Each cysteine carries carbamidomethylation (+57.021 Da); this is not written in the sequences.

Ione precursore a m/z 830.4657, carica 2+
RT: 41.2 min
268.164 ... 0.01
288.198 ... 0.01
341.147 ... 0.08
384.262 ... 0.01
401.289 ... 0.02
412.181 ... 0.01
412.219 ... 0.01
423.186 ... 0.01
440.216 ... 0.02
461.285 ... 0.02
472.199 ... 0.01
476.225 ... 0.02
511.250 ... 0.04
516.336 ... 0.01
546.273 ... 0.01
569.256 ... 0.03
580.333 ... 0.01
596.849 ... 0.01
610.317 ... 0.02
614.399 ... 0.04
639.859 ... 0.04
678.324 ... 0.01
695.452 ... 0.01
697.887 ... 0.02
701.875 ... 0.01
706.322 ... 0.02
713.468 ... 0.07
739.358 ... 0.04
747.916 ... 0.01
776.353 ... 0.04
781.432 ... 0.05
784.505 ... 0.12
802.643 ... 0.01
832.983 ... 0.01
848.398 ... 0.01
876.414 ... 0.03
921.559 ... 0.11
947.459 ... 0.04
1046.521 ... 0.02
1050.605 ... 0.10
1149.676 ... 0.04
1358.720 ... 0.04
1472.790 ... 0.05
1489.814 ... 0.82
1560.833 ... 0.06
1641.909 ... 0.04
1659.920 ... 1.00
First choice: VAPNEVEHAVVNLLR - 0.99
Mods: none; Chemical formula: C73H122N22O22; Calculated monoisotopic mass: 1658.9104 Da; Taxon: Caulobacter vibrioides; Order not shown by the fragments: V11-N12, L14-R15
Interpreted peaks:
268.164 ... 0.01 (b3)
288.198 ... 0.01 (y2)
341.147 ... 0.08 (int. PNE)
384.262 ... 0.01 (y3-NH3)
401.289 ... 0.02 (y3)
412.181 ... 0.01 (int. APNE)
412.219 ... 0.01 (n/a)
423.186 ... 0.01 (n/a)
440.216 ... 0.02 (int. PNEV)
461.285 ... 0.02 (y8++)
472.199 ... 0.01 (int. NEVE)
476.225 ... 0.02 (n/a)
511.250 ... 0.04 (b5)
516.336 ... 0.01 (n/a)
546.273 ... 0.01 (n/a)
569.256 ... 0.03 (int. PNEVE)
580.333 ... 0.01 (n/a)
596.849 ... 0.01 (n/a)
610.317 ... 0.02 (b6)
614.399 ... 0.04 (y5)
639.859 ... 0.04 (y11++)
678.324 ... 0.01 (n/a)
695.452 ... 0.01 (n/a)
697.887 ... 0.02 (n/a)
701.875 ... 0.01 (n/a)
706.322 ... 0.02 (n/a)
713.468 ... 0.07 (y6)
739.358 ... 0.04 (b7)
747.916 ... 0.01 (n/a)
776.353 ... 0.04 (n/a)
781.432 ... 0.05 (n/a)
784.505 ... 0.12 (y7)
802.643 ... 0.01 (n/a)
832.983 ... 0.01 (n/a)
848.398 ... 0.01 (n/a)
876.414 ... 0.03 (b8)
921.559 ... 0.11 (y8)
947.459 ... 0.04 (b9)
1046.521 ... 0.02 (b10)
1050.605 ... 0.10 (y9)
1149.676 ... 0.04 (y10)
1358.720 ... 0.04 (n/a)
1472.790 ... 0.05 (y13-NH3)
1489.814 ... 0.82 (y13)
1560.833 ... 0.06 (y14)
1641.909 ... 0.04 (n/a)
1659.920 ... 1.00 (parent)

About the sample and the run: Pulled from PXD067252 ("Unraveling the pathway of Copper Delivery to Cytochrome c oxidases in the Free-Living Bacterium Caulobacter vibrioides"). Species: Caulobacter vibrioides NA1000. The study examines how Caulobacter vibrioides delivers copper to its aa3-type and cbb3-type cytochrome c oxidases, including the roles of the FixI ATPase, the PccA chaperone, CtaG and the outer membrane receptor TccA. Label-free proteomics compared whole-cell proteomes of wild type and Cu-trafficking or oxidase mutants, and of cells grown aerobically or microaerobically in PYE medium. Sample conditions: strain: NA1000; material: whole cells. For digestion, trypsin was used. Instrument: timsTOF Pro.